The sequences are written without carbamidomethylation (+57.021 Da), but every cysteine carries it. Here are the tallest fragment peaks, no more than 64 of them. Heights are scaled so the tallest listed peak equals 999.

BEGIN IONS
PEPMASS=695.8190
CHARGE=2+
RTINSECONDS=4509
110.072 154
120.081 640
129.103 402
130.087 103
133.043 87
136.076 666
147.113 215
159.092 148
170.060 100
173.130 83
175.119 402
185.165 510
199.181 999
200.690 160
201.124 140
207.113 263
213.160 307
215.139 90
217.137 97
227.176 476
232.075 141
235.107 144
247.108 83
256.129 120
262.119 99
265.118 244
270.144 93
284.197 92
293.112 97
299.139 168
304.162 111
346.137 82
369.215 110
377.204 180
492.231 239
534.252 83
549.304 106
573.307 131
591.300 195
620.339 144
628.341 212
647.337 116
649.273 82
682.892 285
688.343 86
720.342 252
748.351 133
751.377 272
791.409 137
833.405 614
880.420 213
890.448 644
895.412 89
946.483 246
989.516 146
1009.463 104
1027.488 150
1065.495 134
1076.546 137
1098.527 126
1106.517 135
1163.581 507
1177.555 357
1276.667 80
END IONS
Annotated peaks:
y1 +R 175.119
y5 549.304
y6 +A 620.339
y7 +M 751.377
y8 +E 880.420
y9 +F 1027.488
y10 +A 1098.527
b2 +EY 293.112
b3-H2O 346.137
a2 265.118
immonium F 120.081
immonium Y 136.076
ID: EYAFEMASSTVR (confidence 0.99)
Chemical formula: C60H91N15O21S
Backbone bonds with an ion: 7 of 11
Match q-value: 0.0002
Taxon: Tenebrio molitor
Observed mass: 1389.623 Da
Looks chimeric with: ILSSVGIEVDTEK (2+), giving y1 147.113, b2 227.176, y3 377.204, y4 492.231, y5 591.300, y6 720.342, y8 890.448, y9 989.516, y10 1076.546, y11 1163.581, y12 1276.667

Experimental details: Biological source: Tenebrio molitor. The sample: material: ovary; time: 1 days post-eclosion. Proteolytic enzyme: trypsin. The instrument in this experiment was Q Exactive HF; ions were fragmented by HCD.